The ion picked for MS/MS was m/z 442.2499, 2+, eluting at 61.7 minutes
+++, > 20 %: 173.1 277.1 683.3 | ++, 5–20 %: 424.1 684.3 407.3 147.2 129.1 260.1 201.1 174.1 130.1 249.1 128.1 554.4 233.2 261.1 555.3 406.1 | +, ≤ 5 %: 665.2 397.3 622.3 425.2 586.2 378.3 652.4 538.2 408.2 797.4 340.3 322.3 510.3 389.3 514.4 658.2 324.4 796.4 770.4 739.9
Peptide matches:
1. SIEFFLK [99%]
Molecular formula: C44H66N8O11; Mass error: +0.2 ppm; Backbone bonds with an ion: 5 of 6; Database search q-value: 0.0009; Residues whose order the peaks leave open: S1-I2
Explained peaks:
ion	m/z
y1-H2O	129.1
y1	147.2
a2	173.1
b2	201.1
y2	260.1
y3-H2O	389.3
y3	407.3
y3 13C	408.2
y4	554.4
y5	683.3

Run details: The sample material stems from Xenopus laevis. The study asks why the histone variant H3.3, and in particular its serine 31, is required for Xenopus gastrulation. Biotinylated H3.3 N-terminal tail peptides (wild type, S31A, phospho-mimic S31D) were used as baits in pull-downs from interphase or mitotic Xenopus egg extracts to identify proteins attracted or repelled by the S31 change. For digestion, trypsin was used. Fragmentation was carried out by HCD, with Orbitrap Fusion as the instrument. The fragment scans are low resolution (about ±0.5 m/z).